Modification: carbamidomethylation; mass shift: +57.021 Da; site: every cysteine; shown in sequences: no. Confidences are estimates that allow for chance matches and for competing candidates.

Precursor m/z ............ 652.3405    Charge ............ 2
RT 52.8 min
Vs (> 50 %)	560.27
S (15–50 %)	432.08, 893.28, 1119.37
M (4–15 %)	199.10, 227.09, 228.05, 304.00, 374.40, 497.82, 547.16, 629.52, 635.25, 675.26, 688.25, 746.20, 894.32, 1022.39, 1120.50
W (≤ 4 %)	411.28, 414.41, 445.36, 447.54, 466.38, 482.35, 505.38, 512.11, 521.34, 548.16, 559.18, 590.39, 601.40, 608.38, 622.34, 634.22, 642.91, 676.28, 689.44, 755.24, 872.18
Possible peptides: {"ALPEFAQDKER": "almost certain, 99%"}
Molecular formula: C57H90N16O19; Error: +7.4 ppm; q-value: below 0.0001; Protein: Dipeptide transport ATP-binding protein DppD (dppD, P0AAG1); Residues: 256-266; Order not shown by the fragments: A1-L2, E10-R11
Assignments:
304.00 y2
432.08 y3
547.16 y4
675.26 y5
746.20 y6
893.28 y7
1022.39 y8
1119.37 y9
560.27 y9(2+)
872.18 b8
548.16 y4 M+1
676.28 y5 M+1
894.32 y7 M+1
1120.50 y9 M+1

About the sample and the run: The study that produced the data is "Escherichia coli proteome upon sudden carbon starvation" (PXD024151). In terms of species, the sample is from Escherichia coli. Experimental condition: material: cells. The protein sample was treated with trypsin for digestion. Acquisition details: instrument LTQ Orbitrap Elite, fragmentation CID. Fragments were measured at unit resolution, so match them within 0.5 m/z.